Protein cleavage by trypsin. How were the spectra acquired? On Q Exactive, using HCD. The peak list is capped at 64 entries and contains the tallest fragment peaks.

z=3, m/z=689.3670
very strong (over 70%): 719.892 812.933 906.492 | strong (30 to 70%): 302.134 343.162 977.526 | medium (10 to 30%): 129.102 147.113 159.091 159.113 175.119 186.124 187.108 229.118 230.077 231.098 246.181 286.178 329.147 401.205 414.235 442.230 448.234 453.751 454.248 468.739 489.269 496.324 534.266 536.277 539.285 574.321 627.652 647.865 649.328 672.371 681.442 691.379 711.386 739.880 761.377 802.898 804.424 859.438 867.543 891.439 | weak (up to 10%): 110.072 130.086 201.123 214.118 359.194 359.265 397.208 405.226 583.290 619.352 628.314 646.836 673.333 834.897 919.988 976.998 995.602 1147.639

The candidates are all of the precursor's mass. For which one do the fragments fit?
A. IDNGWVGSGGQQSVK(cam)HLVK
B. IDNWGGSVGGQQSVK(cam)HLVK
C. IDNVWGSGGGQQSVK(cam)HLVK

C

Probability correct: 0.90
Fragment matches: 110.072 is imm(H); 129.102 is y1-H2O; 130.086 is y1-NH3; 147.113 is y1; 159.091 is imm(W); 159.113 is SV-CO internal; 186.124 is NV-CO internal; 187.108 is SV internal; 201.123 is a2; 214.118 is NV internal; 229.118 is b2; 230.077 is DN internal; 246.181 is y2; 329.147 is DNV internal; 343.162 is b3; 359.265 is y3; 414.235 is a4; 442.230 is b4; 496.324 is y4; 619.352 is y11^2; 628.314 is b5; 647.865 is y12^2; 681.442 is y5; 691.379 is y13^2; 711.386 is y14-NH3^2; 719.892 is y14^2; 804.424 is y15-NH3^2; 812.933 is y15^2; 867.543 is y7; 976.998 is y18^2; 995.602 is y8